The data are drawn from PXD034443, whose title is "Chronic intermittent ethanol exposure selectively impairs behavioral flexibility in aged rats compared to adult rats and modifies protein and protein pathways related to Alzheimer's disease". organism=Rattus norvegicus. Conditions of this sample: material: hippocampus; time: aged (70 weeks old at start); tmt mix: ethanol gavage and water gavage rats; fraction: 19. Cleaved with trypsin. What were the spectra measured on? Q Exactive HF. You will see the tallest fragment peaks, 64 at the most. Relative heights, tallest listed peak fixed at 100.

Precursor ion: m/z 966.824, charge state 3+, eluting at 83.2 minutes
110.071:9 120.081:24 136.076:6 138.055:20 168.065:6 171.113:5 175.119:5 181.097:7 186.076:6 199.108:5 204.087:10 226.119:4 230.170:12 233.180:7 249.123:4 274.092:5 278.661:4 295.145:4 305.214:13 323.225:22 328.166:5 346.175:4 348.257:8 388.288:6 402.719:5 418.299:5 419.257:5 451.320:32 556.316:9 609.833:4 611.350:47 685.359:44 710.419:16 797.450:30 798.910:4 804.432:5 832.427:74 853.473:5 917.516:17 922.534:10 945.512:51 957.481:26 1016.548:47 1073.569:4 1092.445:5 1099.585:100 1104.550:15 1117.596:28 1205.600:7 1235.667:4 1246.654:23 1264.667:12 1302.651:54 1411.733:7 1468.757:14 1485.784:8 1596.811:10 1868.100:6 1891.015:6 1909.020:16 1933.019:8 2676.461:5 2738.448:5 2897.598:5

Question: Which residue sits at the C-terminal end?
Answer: K, lysine.

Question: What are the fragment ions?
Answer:
451.320  y1 +K[+304.2071]
611.350  y2 +C[+57.0215]
710.419  y3 +V
797.450  y4 +S
957.481  y5 +C[+57.0215]
1104.550  y6 +F
1205.600  y7 +T
1302.651  y8 +P
419.257  b1 +[+304.2071]-N
556.316  b2 +H
278.661  b2^2+
685.359  b3 +E
832.427  b4 +F
945.512  b5 +I
1016.548  b6 +A
1117.596  b7 +T
1264.667  b8 +F
1411.733  b9 +F
1468.757  b10 +G
1596.811  b11 +Q
798.910  b11^2+
1099.585  b7-H2O
1246.654  b8-H2O
804.432  a4
917.516  a5
171.113  internal PT-CO
181.097  internal PT-H2O
199.108  internal PT
226.119  internal QP
249.123  internal TF
295.145  internal FF
328.166  internal PTF-H2O
346.175  internal PTF
110.071  Imm-H
120.081  Imm-F
305.214  tag ion

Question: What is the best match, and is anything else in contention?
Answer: [+304.2071]-NHEFIATFFGQPTFC[+57.0215]SVC[+57.0215]K[+304.2071]
Conf.: very strong
Next best: n/a

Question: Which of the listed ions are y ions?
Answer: y1, y2, y3, y4, y5, y6, y7 and y8.

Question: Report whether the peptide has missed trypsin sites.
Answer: None.

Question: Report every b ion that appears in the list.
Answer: b1, b2, b3, b4, b5, b6, b7, b8, b9, b10 and b11.

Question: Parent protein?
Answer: Protein kinase C delta type (Prkcd, P09215), residues 158 to 176.